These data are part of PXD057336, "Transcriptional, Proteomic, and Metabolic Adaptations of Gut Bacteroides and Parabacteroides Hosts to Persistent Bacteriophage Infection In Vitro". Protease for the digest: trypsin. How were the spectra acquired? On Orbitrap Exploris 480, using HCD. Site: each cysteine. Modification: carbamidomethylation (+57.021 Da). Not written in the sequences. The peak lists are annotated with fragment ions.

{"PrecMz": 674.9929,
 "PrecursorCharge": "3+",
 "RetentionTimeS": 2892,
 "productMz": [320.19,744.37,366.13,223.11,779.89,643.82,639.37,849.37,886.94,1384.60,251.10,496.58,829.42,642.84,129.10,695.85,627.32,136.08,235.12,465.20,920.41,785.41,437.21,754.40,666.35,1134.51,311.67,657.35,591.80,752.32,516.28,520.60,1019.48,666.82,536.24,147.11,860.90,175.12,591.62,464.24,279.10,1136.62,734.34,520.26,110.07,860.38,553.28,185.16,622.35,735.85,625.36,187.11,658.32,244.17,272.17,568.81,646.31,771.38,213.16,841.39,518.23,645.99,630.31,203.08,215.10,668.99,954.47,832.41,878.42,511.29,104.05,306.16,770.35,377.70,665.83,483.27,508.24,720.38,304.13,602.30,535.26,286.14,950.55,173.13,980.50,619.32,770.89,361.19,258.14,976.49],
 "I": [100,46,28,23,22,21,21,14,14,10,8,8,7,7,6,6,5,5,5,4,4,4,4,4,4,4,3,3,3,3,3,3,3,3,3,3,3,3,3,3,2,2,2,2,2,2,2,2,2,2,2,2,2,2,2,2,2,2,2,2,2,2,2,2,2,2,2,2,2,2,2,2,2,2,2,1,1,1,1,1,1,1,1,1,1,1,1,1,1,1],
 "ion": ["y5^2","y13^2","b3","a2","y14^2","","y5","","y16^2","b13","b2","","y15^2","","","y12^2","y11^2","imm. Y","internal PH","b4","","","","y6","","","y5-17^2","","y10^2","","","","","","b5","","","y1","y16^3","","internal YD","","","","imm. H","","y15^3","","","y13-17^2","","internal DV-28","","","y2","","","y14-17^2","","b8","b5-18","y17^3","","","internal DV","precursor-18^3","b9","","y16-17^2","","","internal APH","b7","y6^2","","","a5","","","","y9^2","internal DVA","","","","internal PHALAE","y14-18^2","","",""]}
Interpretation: SYDVAPHALAEDDPRNPR (0.99)
Modified residues: none | Theoretical neutral mass: 2021.9555 Da | Intensity explained: 71% | Bonds covered: 13 of 17 | Order taken from the database: A10-D12, P14-N16